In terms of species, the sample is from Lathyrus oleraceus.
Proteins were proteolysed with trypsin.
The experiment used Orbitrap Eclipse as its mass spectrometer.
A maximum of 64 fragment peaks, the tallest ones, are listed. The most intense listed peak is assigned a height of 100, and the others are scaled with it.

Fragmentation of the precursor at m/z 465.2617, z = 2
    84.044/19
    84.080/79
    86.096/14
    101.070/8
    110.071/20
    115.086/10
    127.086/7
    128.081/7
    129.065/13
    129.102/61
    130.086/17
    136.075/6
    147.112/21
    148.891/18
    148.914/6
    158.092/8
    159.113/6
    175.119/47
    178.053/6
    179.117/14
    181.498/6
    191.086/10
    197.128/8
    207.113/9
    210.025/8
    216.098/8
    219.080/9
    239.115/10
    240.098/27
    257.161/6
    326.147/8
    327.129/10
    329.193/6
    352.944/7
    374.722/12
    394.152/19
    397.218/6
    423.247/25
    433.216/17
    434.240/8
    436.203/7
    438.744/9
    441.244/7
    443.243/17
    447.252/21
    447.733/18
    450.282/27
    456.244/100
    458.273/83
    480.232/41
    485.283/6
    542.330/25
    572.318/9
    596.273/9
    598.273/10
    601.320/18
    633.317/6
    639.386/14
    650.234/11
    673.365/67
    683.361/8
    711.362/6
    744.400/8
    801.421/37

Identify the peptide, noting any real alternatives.
KGATSGVGPR
Est. probability: 0.99

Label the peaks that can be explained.
84.080 immonium K-NH3, 158.092 y1-NH3, 175.119 y1, 257.161 b3, 329.193 y3, 485.283 y5, 572.318 y6, 673.365 y7, 744.400 y8, 801.421 y9